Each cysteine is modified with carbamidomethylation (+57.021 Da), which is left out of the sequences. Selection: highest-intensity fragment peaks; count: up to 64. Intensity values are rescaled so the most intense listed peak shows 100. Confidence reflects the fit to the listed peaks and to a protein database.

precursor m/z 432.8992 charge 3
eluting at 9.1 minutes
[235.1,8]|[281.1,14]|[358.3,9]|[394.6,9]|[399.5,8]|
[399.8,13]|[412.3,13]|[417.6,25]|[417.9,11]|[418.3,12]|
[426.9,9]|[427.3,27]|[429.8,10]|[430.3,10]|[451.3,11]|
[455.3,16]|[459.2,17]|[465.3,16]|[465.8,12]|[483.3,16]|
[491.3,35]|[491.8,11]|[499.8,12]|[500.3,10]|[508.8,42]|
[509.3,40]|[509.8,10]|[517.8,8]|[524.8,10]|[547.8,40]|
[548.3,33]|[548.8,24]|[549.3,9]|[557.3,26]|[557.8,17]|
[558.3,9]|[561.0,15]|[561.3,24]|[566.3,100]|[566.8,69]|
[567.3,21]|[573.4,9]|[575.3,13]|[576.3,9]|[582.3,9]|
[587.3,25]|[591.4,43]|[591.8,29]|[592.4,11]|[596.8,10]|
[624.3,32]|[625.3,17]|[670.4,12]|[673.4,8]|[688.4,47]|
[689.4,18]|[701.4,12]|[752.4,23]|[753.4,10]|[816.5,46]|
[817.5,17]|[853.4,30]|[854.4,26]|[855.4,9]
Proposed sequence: DSIKTKGKSADF [almost certain, 99%]
Modified residues: none
Calculated mass: 1295.6721 Da
Precursor mass error: +2.8 ppm
Explained intensity: 33%
Source protein: Carbonic anhydrase 2 (CA2, P00918)
Residues: 164-175
Organism: Homo sapiens
Order not fixed by the main ion series: S9-A10
Interpreted peaks: 566.3: b11^2+, 591.4: y11^2+, 508.8: b10^2+, 547.8: y10^2+, 491.3: y9^2+, 624.3: y6, 853.4: y8, 752.4: y7, 567.3: y5, 625.3: y6 iso1, 281.1: y2, 429.8: b8^2+, 753.4: y7 iso1, 673.4: b6

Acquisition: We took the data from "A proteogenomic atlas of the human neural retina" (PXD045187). Sampled organism(s): Homo sapiens. Recorded for this sample: material: neural retina; clinical group: healthy (no visual impairment). Digestion was done with chymotrypsin. For these measurements the instrument was timsTOF Pro 2. Fragment masses are of low resolution, good to about 0.5 m/z.